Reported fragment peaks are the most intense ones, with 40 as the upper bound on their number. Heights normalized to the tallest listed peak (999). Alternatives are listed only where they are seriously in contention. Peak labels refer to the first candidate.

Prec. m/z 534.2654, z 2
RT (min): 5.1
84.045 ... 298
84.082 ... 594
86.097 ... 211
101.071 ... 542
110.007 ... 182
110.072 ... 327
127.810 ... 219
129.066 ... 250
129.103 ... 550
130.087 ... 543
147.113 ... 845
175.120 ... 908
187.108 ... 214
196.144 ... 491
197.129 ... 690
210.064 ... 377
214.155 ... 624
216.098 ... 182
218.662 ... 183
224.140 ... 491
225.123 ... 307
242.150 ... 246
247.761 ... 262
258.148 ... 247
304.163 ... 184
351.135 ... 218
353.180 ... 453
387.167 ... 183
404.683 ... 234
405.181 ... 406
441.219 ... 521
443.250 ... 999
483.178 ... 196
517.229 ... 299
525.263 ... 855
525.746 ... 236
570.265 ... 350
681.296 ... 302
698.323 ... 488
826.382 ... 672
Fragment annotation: y1 (175.120) | y2 (304.163) | y3 (441.219) | y4 (570.265) | y5 (698.323) | y6 (826.382) | b2 (242.150) | y5-NH3 (681.296) | y6-NH3^2+ (405.181) | b2-H2O (224.140) | b2-NH3 (225.123) | b3-NH3 (353.180) | a1 (101.071) | a2 (214.155) | precursor-H2O^2+ (525.263) | imm. E-H2O (84.045) | imm. L/I (86.097) | imm. H (110.072)
Suggested sequence: QLQQEHER
Probability correct: 0.99
Molecular formula: C43H70N16O16
Monoisotopic mass: 1066.5156 Da
Mass error: +0.6 ppm
Source protein: Uncharacterized protein (CELE_ZK154.4, Q94313)
Protein's organism: Caenorhabditis elegans
Precursor neutral mass: 1066.516 Da
Stretches of unproven order: Q1-L2

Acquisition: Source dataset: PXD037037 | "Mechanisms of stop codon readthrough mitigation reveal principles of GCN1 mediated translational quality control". The study covers Caenorhabditis elegans and Homo sapiens. Proteolysis was carried out with trypsin. Peptides were fragmented with HCD and the spectra were recorded on Q Exactive HF.